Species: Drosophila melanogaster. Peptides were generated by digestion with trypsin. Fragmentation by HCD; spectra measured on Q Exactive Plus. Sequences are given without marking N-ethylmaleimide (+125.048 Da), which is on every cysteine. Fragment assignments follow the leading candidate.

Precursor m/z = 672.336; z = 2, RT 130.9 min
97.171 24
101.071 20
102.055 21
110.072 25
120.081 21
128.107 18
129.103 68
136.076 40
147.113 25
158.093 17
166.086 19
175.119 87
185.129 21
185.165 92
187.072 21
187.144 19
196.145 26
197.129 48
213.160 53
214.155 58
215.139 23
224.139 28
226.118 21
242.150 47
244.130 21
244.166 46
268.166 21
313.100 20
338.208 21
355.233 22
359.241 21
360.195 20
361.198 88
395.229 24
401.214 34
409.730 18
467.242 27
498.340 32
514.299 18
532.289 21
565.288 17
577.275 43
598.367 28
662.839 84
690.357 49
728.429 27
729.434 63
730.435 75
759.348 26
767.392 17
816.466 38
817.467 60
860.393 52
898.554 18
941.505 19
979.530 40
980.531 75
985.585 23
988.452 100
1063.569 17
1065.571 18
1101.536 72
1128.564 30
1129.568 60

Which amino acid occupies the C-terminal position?
It is arginine (R).

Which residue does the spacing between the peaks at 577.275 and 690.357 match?
For a gap of 113.082, the match is leucine or isoleucine (L/I), with residue mass 113.084.

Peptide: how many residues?
Its length is 11 residues.

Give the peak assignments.
175.119 (y1); 361.198 (y2); 577.275 (y4); 690.357 (y5); 409.730 (y6++); 467.242 (y7++); 767.392 (b7); 158.093 (y1-NH3); 401.214 (y6-NH3++); 1101.536 (y9-H2O); 197.129 (a2); 101.071 (imm. Q); 102.055 (imm. E)

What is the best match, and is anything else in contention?
(-17.03)-QLGEDKLSEWR (0.99)

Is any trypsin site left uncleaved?
Total missed: 1 (after K6).